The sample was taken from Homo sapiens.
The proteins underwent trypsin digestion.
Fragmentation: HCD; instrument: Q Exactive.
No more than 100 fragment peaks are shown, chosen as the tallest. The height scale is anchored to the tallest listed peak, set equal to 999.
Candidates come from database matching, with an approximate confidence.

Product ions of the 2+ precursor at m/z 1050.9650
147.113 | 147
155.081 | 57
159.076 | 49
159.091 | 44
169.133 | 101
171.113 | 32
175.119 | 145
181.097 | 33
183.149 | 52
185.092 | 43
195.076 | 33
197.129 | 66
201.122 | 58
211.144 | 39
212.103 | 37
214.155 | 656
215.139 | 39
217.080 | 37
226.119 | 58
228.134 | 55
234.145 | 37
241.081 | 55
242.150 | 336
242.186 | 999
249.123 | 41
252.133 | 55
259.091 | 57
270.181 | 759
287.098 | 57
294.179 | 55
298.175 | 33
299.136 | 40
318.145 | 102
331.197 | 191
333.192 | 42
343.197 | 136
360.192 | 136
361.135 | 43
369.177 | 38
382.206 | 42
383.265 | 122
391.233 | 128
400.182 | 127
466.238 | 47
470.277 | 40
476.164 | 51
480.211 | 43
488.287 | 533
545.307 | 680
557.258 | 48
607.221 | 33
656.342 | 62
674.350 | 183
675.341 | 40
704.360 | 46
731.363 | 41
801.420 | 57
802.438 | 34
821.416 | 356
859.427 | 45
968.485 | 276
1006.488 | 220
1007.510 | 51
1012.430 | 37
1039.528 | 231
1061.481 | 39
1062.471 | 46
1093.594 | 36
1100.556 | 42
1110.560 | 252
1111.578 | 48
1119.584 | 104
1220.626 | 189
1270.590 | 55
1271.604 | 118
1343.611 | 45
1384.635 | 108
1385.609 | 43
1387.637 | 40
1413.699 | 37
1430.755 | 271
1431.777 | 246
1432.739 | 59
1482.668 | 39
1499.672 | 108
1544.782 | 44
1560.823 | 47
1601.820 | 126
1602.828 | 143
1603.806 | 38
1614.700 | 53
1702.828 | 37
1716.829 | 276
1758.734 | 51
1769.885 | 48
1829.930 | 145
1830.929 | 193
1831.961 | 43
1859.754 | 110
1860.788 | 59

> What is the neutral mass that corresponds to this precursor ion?
Taking the proton mass 1.00728 off the m/z and then multiplying by 2 gives 2099.915 Da.

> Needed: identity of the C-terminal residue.
K, that is, lysine.

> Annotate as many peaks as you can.
147.113 y_1 +K | 294.179 y_2 +F | 391.233 y_3 +P | 488.287 y_4 +P | 545.307 y_5 +G | 674.350 y_6 +E | 821.416 y_7 +F | 968.485 y_8 +F | 1039.528 y_9 +A | 1110.560 y_10 +A | 1270.590 y_11 +C(cam) | 1384.635 y_12 +N | 1499.672 y_13 +D | 1614.700 y_14 +D | 1758.734 y_16 +GS | 171.113 b_1 +(cam)-L | 242.150 b_2 +A | 343.197 b_3 +T | 470.277 y_4-H2O | 656.342 y_6-H2O | 382.206 b_4-H2O | 214.155 a_2 | 252.133 int. GPP | 361.135 int. TGSD

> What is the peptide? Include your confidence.
(cam)-LATGSDDNC(cam)AAFFEGPPFK (prob. 90%)

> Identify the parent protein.
WD repeat-containing protein 1 (WDR1, O75083), residues 162 to 180.

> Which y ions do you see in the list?
y1, y2, y3, y4, y5, y6, y7, y8, y9, y10, y11, y12, y13, y14 and y16.

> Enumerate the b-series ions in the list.
b1, b2 and b3.